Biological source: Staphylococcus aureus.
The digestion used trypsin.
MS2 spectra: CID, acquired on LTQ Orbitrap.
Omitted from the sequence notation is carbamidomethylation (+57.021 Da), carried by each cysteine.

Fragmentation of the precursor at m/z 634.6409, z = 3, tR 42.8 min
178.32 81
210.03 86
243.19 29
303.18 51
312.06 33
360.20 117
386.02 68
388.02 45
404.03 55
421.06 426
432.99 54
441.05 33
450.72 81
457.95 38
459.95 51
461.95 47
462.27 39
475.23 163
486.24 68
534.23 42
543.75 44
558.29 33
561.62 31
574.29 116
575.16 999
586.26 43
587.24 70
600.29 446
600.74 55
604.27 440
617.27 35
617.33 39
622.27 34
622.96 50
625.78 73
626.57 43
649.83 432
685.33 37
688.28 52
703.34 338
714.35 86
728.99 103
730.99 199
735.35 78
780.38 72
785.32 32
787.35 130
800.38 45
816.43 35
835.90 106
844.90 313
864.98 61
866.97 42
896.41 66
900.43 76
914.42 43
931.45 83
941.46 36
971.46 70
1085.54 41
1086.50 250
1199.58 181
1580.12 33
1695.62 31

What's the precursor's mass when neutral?
1900.901 Da, obtained as 3 × (m/z − 1.00728).

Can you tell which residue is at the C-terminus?
Residue: arginine (R).

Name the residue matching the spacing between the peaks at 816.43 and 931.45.
The gap equals 115.02 and corresponds to aspartate (D), which has a residue mass of 115.03.

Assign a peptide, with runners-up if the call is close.
NVETDEVLADLVEDGQR - very high

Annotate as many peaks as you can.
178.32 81 ?
210.03 86 ?
243.19 29 ?
303.18 51 y2
312.06 33 ?
360.20 117 y3
386.02 68 ?
388.02 45 ?
404.03 55 ?
421.06 426 ?
432.99 54 ?
441.05 33 ?
450.72 81 ?
457.95 38 ?
459.95 51 ?
461.95 47 ?
462.27 39 ?
475.23 163 y4
486.24 68 ?
534.23 42 ?
543.75 44 ?
558.29 33 y10(2+)
561.62 31 ?
574.29 116 ?
575.16 999 ?
586.26 43 y5-H2O
587.24 70 y5-NH3
600.29 446 ?
600.74 55 ?
604.27 440 y5
617.27 35 ?
617.33 39 ?
622.27 34 ?
622.96 50 ?
625.78 73 ?
626.57 43 ?
649.83 432 ?
685.33 37 y6-H2O
688.28 52 b6
703.34 338 y6
714.35 86 ?
728.99 103 ?
730.99 199 ?
735.35 78 ?
780.38 72 y14(2+)
785.32 32 ?
787.35 130 b7
800.38 45 ?
816.43 35 y7
835.90 106 y15-H2O(2+)
844.90 313 y15(2+)
864.98 61 ?
866.97 42 ?
896.41 66 ?
900.43 76 b8
914.42 43 y8-NH3
931.45 83 y8
941.46 36 ?
971.46 70 b9
1085.54 41 ?
1086.50 250 b10
1199.58 181 b11
1580.12 33 ?
1695.62 31 ?

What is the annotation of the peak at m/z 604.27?
m/z 604.27 = y5; the last 5 residues (EDGQR), charge 1+.

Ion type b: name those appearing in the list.
b6, b7, b8, b9, b10 and b11.

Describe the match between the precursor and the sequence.
Compared with the calculated m/z (634.6411), the error amounts to -0.3 ppm.